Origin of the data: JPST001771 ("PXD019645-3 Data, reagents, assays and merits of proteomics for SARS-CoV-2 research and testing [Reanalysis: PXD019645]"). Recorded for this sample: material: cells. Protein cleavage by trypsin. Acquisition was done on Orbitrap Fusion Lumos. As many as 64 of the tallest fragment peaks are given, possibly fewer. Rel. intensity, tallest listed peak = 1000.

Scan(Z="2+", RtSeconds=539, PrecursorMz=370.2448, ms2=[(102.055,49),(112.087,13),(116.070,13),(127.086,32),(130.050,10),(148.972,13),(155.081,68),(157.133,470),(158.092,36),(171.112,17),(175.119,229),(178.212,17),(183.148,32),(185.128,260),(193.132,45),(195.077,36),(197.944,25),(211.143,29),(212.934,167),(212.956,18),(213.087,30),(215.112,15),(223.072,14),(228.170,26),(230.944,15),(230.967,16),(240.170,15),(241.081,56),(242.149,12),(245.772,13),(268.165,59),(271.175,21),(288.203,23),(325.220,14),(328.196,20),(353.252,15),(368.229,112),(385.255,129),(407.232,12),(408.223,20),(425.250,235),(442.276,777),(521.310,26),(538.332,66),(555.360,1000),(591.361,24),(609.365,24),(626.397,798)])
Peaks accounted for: 112.087 is R-NH3 immonium; 127.086 is GP-CO internal; 155.081 is GP internal; 157.133 is a2; 158.092 is y1-NH3; 171.112 is IG internal; 175.119 is y1; 183.148 is PL-CO internal; 185.128 is b2; 211.143 is PL internal; 242.149 is AIG internal; 268.165 is IGP internal; 271.175 is y2-NH3; 288.203 is y2; 368.229 is y3-NH3; 385.255 is y3; 425.250 is y4-NH3; 442.276 is y4; 538.332 is y5-NH3; 555.360 is y5; 609.365 is y6-NH3; 626.397 is y6
Candidates: {"IAIGPLR": "confident"}
Molecular formula: C34H62N10O8
Calculated mass: 738.4752 Da
Precursor error: -0.2 ppm
Backbone bonds with an ion: 6 of 6
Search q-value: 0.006
Measured neutral mass: 738.475 Da
Residues whose order the peaks leave open: none